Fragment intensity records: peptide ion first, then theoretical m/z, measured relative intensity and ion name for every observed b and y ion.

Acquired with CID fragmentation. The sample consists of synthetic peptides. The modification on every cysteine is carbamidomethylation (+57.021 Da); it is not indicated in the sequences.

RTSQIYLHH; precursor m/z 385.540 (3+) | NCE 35
136.078;2100 Y immonium
156.077;1200 y1
203.614;300 y3^2+
237.127;700 b4^2+
258.156;300 b2
285.145;3401 y4^2+
293.136;1300 y2
341.687;1000 y5^2+
345.188;600 b3
375.201;700 b6^2+
406.220;4600 y3
431.743;200 b7^2+
473.247;9800 b4
500.272;1000 b8^2+
569.283;10000 y4
586.331;5000 b5
682.367;1200 y5
749.394;300 b6
862.478;100 b7

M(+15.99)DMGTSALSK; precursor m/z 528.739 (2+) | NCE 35
234.145;1136 y2
263.070;2954 b2
347.229;909 y3
394.110;5229 b3
397.707;227 y8^2+
418.266;682 y4
451.132;568 b4
455.221;227 y9^2+
505.298;2273 y5
552.179;454 b5
606.346;1591 y6
663.367;10000 y7
710.248;341 b7
794.408;4773 y8
823.332;1023 b8
909.435;1250 y9
910.365;682 b9

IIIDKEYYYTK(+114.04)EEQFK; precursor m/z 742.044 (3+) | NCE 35
227.175;900 b2
276.145;100 y4^2+
294.181;700 y2
340.259;300 b3
356.716;200 b6^2+
422.240;600 y3
455.286;500 b4
461.735;700 y6^2+
512.259;2000 y7^2+
519.779;200 b8^2+
551.282;1300 y4
583.381;200 b5
593.791;2800 y8^2+
601.311;300 b9^2+
651.834;300 b10^2+
675.322;1000 y9^2+
680.325;3601 y5
712.424;600 b6
756.854;300 y10^2+
772.903;300 b11^2+
821.375;400 y11^2+
837.425;200 b12^2+
875.487;1300 b7
885.423;2100 y12^2+
901.946;600 b13^2+
922.463;2100 y6
942.936;4399 y13^2+
965.975;400 b14^2+
999.478;10000 y14^2+
1023.511;2300 y7
1038.551;2600 b8
1039.510;1899 b15^2+
1056.020;2100 y15^2+
1186.574;900 y8
1201.614;1400 b9
1302.662;500 b10
1349.637;300 y9
1641.743;100 y11

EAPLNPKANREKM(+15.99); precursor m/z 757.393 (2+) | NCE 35
294.148;143 y2
411.224;143 b4
495.263;714 y8^2+
525.267;571 b5
552.285;714 y9^2+
579.292;143 y4
610.823;428 b11^2+
657.353;10000 y11^2+
674.870;6284 b12^2+
693.335;3857 y5
764.372;714 y6
821.452;286 b8
892.467;286 y7
989.520;6143 y8
1091.596;286 b10
1103.563;1143 y9
1220.638;428 b11

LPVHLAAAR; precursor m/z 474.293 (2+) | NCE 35
175.119;1100 y1
211.144;1300 b2
246.156;500 y2
251.161;700 y5^2+
310.213;700 b3
316.200;200 b6^2+
317.193;800 y3
319.690;4900 y6^2+
351.719;500 b7^2+
369.224;2300 y7^2+
387.237;600 b8^2+
388.230;4199 y4
417.751;10000 y8^2+
447.271;3601 b4
501.314;3999 y5
560.355;2100 b5
631.393;800 b6
638.373;6099 y6
702.430;400 b7
737.442;2700 y7
773.467;1000 b8
834.494;800 y8

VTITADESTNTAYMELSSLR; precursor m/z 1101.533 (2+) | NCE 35
375.235;964 y3
415.255;482 b4
462.267;2891 y4
486.292;482 b5
575.351;2771 y5
585.795;602 y10^2+
601.319;1687 b6
693.340;241 y12^2+
704.394;4700 y6
730.362;1205 b7
736.856;241 y13^2+
801.377;723 y14^2+
817.394;3735 b8
835.434;6143 y7
858.891;602 y15^2+
894.409;482 y16^2+
918.441;964 b9
944.933;1085 y17^2+
998.498;7471 y8
1001.475;2651 y18^2+
1032.484;1566 b10
1051.999;844 y19^2+
1069.535;10000 y9
1133.532;1085 b11
1170.582;3494 y10
1204.569;1205 b12
1284.625;3374 y11
1367.633;3013 b13
1385.673;4458 y12
1472.705;4097 y13
1498.673;1205 b14
1601.748;1807 y14
1627.716;844 b15
1716.775;1566 y15
1740.800;723 b16
1787.812;602 y16
1827.832;361 b17
1914.864;482 b18

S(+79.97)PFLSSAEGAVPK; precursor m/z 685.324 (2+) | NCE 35
244.166;3201 y2
265.058;300 b2
300.671;200 y6^2+
343.234;1200 y3
412.127;3301 b3
414.271;300 y4
471.293;1300 y5
525.211;2300 b4
553.298;1300 y11^2+
600.335;3401 y6
601.824;700 y12^2+
612.243;1200 b5
671.372;1500 y7
699.275;100 b6
758.404;2600 y8
770.312;100 b7
845.436;10000 y9
899.355;400 b8
956.376;600 b9
958.520;4299 y10
1027.413;500 b10
1105.589;1000 y11
1126.482;3000 b11
1223.534;300 b12

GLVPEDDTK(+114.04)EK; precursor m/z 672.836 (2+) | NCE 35
270.181;300 b3
538.249;10000 y8^2+
587.783;1200 y9^2+
619.341;100 y4
734.368;100 y5
849.395;200 y6
978.437;100 y7
1075.490;2500 y8

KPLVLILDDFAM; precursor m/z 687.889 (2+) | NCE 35
221.095;1500 y2
226.155;300 b2
339.239;300 b3
368.164;500 y3
438.307;3799 b4
446.797;300 b8^2+
483.191;700 y4
504.310;300 b9^2+
551.392;3899 b5
577.845;2900 b10^2+
598.218;1300 y5
613.363;10000 b11^2+
664.476;8901 b6
711.302;4299 y6
777.560;4600 b7
824.386;1899 y7
892.587;2000 b8
937.470;2600 y8
1007.614;2400 b9
1036.538;400 y9
1149.622;300 y10
1154.682;7900 b10
1225.719;8101 b11

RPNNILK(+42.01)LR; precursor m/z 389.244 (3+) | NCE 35
175.119;200 y1
229.658;200 y3^2+
241.627;100 b4^2+
254.161;800 b2
286.200;1000 y4^2+
288.203;700 y2
298.169;8198 b5^2+
342.742;300 y5^2+
354.711;3999 b6^2+
439.764;900 b7^2+
456.785;1200 y7^2+
458.309;3899 y3
482.247;3000 b4
496.306;200 b8^2+
571.393;10000 y4
595.331;1300 b5

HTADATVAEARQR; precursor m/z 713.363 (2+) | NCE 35
239.114;600 b2
303.178;300 y2
415.236;200 y7^2+
425.178;2100 b4
459.279;200 y3
465.759;100 y8^2+
496.215;300 b5
501.278;10000 y9^2+
530.316;3101 y4
558.791;700 y10^2+
594.310;1100 y11^2+
597.263;300 b6
626.307;800 b12^2+
644.834;800 y12^2+
659.358;600 y5
696.331;6699 b7
730.395;400 y6
767.368;200 b8
829.464;300 y7
896.411;1500 b9
930.512;500 y8
967.448;200 b10
1001.549;3999 y9
1116.576;400 y10
1123.549;400 b11
1187.613;300 y11
1251.608;800 b12
1288.660;100 y12

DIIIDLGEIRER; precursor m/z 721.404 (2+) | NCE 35
229.118;500 b2
304.162;200 y2
342.202;1100 b3
380.209;100 y6^2+
436.751;10000 y7^2+
455.286;200 b4
460.263;100 y3
494.265;300 y8^2+
550.807;400 y9^2+
569.827;100 b10^2+
570.313;500 b5
573.347;1400 y4
607.349;800 y10^2+
663.891;6201 y11^2+
683.397;100 b6
702.389;100 y5
759.411;500 y6
869.461;200 b8
872.495;1000 y7
987.522;400 y8
1100.606;200 y9
1138.647;200 b10
1267.689;1000 b11

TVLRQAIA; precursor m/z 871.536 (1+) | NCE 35
314.207;200 b3
470.309;4199 b4
558.336;500 y5
598.367;1500 b5
669.404;2800 b6
671.420;700 y6
770.488;400 y7
782.488;10000 b7